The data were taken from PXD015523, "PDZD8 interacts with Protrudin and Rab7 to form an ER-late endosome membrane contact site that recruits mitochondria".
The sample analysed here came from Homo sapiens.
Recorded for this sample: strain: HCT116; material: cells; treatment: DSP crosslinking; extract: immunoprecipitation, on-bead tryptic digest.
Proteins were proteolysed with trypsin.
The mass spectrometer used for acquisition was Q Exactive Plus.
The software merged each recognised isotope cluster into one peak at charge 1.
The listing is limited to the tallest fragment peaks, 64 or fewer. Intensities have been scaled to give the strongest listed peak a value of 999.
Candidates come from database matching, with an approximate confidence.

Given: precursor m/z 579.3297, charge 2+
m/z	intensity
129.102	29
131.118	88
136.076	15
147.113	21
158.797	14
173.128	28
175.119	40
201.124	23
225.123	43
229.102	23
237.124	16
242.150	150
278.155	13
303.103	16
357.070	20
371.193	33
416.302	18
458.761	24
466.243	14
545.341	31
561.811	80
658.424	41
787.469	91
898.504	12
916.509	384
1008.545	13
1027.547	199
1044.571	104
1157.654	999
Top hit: LQEELEKLR, 95%
Precursor mass error: -0.3 ppm | Bonds covered: 7 of 8 | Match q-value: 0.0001 | Residues whose order the peaks leave open: K7-L8
Peak labels: y1 (175.119); b2-NH3 (225.123); b2 (242.150); b3 (371.193); y3 (416.302); y7^2 (458.761); y4 (545.341); y5 (658.424); y6 (787.469); y7-H2O (898.504); y7 (916.509); y8-NH3 (1027.547); y8 (1044.571); p (1157.654)